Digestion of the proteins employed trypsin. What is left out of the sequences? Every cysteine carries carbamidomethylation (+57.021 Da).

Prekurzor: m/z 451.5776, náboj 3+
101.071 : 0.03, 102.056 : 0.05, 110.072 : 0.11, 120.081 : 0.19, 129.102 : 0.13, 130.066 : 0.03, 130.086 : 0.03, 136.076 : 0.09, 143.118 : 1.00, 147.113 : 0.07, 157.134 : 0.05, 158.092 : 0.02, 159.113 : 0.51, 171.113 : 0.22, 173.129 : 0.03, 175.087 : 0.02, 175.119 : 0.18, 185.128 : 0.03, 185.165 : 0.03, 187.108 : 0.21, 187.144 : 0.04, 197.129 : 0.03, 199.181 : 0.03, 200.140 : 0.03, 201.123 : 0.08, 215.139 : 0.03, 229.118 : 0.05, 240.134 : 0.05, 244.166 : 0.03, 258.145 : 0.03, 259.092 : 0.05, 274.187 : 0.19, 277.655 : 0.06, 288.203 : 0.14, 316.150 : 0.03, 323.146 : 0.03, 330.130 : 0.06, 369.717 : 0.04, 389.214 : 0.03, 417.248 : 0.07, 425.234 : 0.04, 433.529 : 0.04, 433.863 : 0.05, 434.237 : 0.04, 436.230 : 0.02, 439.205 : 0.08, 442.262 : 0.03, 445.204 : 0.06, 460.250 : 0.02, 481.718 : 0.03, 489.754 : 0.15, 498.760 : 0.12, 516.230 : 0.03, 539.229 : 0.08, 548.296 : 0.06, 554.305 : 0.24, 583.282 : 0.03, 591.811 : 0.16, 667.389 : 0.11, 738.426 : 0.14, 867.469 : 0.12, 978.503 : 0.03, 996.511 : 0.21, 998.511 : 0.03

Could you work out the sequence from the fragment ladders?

Neutral mass 1351.711 Da (precursor m/z 451.5776, 3+).

Reading the y ions from the C-terminus, with water plus a proton (19.018) as the start:
y1 175.119: +156.101 = R
y2 288.203: +113.084 = L/I
y3 417.248: +129.045 = E
y4 554.305: +137.057 = H
y5 667.389: +113.084 = L/I
y6 738.426: +71.037 = A
y7 867.469: +129.043 = E
y8 996.511: +129.042 = E
Beyond the last y ion, up to the whole peptide (MH+): 356.21 = a stretch of undetermined residues

b fragments, read from the N-terminus, starting with one proton (1.007):
b2 171.113: +170.106 = a gap that could be A + V, or G + L/I
b3 258.145: +87.032 = S

Given the precursor mass, the b ion at 258.145 and the y ion at 996.511 break bonds that are 99.07 apart: V

Sequence with mass gaps: [170.106]SVEEALHELR. Read L as L or I.

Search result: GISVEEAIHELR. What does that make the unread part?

The gap of 170.106 is GI, calculated 170.106.
Peptide mass: 1351.710 Da (calculated).

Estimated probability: 0.99
Explained peaks:
  102.056 E immonium
  110.072 H immonium
  143.118 a2
  157.134 int(AI-CO)
  158.092 y1-NH3
  159.113 int(SV-CO)
  171.113 b2
  173.129 int(IS-CO)
  175.119 y1
  185.128 int(AI)
  187.108 int(SV)
  201.123 int(IS)
  229.118 int(VE)
  240.134 b3-H2O
  258.145 b3
  259.092 int(EE)
  277.655 y4^2
  288.203 y2
  316.150 int(SVE)
  330.130 int(EEA)
  369.717 y6^2
  417.248 y3
  425.234 y7-H2O^2
  434.237 y7^2
  489.754 y8-H2O^2
  498.760 y8^2
  548.296 y9^2
  554.305 y4
  591.811 y10^2
  667.389 y5
  738.426 y6
  867.469 y7
  978.503 y8-H2O
  996.511 y8